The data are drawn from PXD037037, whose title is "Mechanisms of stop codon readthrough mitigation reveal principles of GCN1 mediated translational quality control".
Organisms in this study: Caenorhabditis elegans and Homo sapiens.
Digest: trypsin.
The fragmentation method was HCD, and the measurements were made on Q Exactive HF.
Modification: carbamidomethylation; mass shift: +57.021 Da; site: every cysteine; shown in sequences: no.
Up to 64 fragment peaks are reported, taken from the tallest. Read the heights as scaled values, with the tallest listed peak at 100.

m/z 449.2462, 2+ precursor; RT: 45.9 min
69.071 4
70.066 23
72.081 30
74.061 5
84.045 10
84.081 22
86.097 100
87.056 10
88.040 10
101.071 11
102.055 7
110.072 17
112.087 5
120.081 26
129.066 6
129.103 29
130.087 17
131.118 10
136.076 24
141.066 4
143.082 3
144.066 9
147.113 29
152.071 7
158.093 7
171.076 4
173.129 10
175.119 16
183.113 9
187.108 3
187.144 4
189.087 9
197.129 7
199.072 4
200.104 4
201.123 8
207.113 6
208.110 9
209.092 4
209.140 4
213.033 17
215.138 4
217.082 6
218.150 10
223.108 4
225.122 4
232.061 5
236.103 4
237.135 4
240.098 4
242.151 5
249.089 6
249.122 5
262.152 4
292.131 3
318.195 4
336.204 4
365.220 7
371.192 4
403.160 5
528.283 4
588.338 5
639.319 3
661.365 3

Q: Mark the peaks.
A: 147.11 y1, 218.15 y2, 365.22 y3, 528.28 y4, 242.15 b2, 129.10 y1-18, 130.09 y1-17, 201.12 y2-17, 639.32 y5-17, 225.12 b2-17, 84.05 Imm-Q-17, 84.08 Imm-K-17, 86.10 Imm-L/I, 101.07 Imm-Q, 120.08 Imm-F, 136.08 Imm-Y

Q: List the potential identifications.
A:
* IQQYFAK	high

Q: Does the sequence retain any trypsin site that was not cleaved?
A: Missed sites: 0.

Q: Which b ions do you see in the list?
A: b2.

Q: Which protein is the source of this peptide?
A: BTB domain-containing protein (CELE_T05E12.3, Q9XUR6, Caenorhabditis elegans), residues 242 to 248.

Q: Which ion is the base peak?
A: mz=86.097; ion=Imm-L/I; description=the immonium ion of leucine or isoleucine